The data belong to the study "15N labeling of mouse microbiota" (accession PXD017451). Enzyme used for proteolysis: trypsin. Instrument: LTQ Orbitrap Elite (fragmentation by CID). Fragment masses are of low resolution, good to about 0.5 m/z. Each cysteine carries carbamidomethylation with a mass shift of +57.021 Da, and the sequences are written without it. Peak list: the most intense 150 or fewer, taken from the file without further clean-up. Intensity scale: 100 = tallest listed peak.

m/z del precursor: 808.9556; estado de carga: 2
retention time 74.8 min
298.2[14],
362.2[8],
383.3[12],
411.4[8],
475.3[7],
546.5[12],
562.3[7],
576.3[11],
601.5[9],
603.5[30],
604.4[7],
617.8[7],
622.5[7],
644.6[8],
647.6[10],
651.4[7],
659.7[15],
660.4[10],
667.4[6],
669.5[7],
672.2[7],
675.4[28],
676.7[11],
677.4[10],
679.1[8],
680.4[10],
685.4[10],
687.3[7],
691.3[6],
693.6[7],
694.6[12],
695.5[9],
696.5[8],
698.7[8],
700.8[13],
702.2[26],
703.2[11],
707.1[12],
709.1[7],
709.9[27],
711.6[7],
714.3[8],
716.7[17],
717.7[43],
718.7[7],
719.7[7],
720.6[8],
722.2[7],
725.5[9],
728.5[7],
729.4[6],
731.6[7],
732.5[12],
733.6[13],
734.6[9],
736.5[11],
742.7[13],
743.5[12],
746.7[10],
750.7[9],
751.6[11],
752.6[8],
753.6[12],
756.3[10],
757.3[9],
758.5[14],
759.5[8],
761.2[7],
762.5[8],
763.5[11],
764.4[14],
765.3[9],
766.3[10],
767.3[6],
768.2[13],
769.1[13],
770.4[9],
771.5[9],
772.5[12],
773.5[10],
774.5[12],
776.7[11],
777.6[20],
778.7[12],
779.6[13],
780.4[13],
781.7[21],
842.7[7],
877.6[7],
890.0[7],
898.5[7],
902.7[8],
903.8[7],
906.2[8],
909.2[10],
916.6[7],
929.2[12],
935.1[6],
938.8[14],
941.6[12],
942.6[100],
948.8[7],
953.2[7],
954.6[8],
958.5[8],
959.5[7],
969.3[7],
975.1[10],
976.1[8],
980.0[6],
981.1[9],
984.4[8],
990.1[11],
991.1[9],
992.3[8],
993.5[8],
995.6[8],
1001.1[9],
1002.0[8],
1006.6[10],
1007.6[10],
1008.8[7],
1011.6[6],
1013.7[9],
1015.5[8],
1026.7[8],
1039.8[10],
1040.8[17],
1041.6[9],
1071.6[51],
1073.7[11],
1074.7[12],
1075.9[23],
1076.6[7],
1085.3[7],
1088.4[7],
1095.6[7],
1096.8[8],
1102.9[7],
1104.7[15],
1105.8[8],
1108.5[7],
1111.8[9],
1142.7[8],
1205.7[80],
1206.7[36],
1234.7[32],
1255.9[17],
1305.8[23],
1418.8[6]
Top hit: VVIAYEPLWAIGTGK
Reliability: 0.99
Cleavages seen: 9 of 14; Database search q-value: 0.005; Cleavage: one end was not made by the enzyme
Annotation: 942.6 -> y9 | 1071.6 -> y10 | 1234.7 -> y11 | 675.4 -> b6 | 709.9 -> y13²⁺ | 1305.8 -> y12 | 383.3 -> b4 | 772.5 -> b7 | 546.5 -> y6 or b5 | 732.5 -> y7 | 1142.7 -> b10 | 362.2 -> y4 | 475.3 -> y5 | 1418.8 -> y13